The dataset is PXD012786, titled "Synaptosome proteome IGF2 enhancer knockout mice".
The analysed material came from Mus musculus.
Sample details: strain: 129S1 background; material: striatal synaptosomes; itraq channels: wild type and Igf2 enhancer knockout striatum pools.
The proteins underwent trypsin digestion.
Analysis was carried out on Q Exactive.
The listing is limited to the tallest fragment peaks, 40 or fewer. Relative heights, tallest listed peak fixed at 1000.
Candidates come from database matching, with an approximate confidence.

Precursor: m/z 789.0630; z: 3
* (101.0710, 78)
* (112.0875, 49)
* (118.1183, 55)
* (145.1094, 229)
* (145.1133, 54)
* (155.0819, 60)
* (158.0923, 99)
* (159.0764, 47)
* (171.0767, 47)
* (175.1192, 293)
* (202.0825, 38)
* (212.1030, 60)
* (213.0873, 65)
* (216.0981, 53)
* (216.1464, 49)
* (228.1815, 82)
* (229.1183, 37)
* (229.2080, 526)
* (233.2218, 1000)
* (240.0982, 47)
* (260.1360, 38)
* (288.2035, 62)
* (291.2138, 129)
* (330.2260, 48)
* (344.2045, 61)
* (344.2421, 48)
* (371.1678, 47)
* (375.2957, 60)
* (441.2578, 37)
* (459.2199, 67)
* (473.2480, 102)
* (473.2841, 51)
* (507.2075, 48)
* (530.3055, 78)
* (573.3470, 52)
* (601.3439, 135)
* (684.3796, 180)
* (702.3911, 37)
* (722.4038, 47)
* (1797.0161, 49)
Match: (itraq4)-KAEGATLSNATGAVESTSQAGDR
ID confidence: 0.80
Also possible: K(itraq4)AEGATLSNATGAVESTSQAGDR [0.10]
Same sequence; the site is what is uncertain.
Annotated peaks for the leading candidate: 175.1192 -> y1, 145.1094 -> whole tag, 684.3796 -> b6-H2O, 601.3439 -> b5, 158.0923 -> y1-NH3, 101.0710 -> imm(Q), 530.3055 -> b4, 573.3470 -> a5, 473.2841 -> b3, 112.0875 -> imm(R-NH3), 344.2421 -> b2, 702.3911 -> b6